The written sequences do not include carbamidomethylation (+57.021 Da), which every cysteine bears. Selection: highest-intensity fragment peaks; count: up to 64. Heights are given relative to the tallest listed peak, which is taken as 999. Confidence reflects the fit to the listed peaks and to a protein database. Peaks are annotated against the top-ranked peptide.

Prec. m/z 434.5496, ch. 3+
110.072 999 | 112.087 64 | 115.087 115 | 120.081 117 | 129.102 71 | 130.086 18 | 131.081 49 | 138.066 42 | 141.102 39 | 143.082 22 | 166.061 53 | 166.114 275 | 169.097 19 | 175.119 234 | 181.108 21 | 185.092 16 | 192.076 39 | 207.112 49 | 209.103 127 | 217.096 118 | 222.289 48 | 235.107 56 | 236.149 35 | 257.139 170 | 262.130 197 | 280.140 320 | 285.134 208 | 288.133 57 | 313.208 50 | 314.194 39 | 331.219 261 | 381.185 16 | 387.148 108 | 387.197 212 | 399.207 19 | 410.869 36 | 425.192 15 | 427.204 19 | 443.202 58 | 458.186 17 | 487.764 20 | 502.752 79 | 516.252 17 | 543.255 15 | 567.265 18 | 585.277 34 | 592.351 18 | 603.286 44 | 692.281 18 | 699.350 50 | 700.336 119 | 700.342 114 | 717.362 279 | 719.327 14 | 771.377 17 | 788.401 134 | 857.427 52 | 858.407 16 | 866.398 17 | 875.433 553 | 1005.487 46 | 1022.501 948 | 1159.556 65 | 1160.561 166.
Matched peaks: {"y1 +R": 175.12, "y2 +R": 331.22, "y2++": 166.11, "y6": 717.36, "y7 +A": 788.40, "y8 +S": 875.43, "y9 +F": 1022.50, "y10 +H": 1159.56, "y11+++ +A": 410.87, "b2 +AA": 143.08, "b3 +H": 280.14, "b4 +F": 427.20, "b6 +SA": 585.28, "y2-H2O": 313.21, "y2-NH3": 314.19, "y4-NH3": 516.25, "y5-NH3": 603.29, "y6-H2O": 699.35, "y6-NH3": 700.34, "y7-NH3": 771.38, "y8-H2O": 857.43, "y8-NH3": 858.41, "y9-H2O++": 502.75, "b3-H2O": 262.13, "b6-H2O": 567.27, "a2": 115.09, "internal AP-CO": 141.10, "internal AP": 169.10, "internal AH-CO": 181.11, "internal PS": 185.09, "internal FS-CO": 207.11, "internal AH": 209.10, "internal FS-H2O": 217.10, "internal FS": 235.11, "internal HF-CO": 257.14, "internal HF": 285.13, "internal PSSD": 387.15, "internal AHFS": 443.20, "internal PSSDR": 543.26, "Imm-H": 110.07, "Imm-R-NH3": 112.09, "Imm-F": 120.08}
Best match: AAHFSAPSSDRR (high, 99%)
Chemical formula: C54H84N20O18 | Calculated mass: 1300.6272 Da | Matched intensity: 85% | Bond coverage: 8 of 11 | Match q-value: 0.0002 | Organism: Verticillium dahliae | Neutral mass: 1300.627 Da | Order not shown by the fragments: P7-D10

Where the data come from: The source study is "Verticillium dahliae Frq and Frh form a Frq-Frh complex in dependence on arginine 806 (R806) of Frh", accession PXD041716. Sample origin: Verticillium dahliae JR2. Sample conditions: strain: JR2; material: mycelium; medium: simulated xylem medium; time: 2 days; extract: GFP pull-down eluate. Digestion: trypsin. MS instrument: Q Exactive HF. These are deconvoluted peaks, so an ion of higher charge, the precursor included, can appear at its 1+ m/z.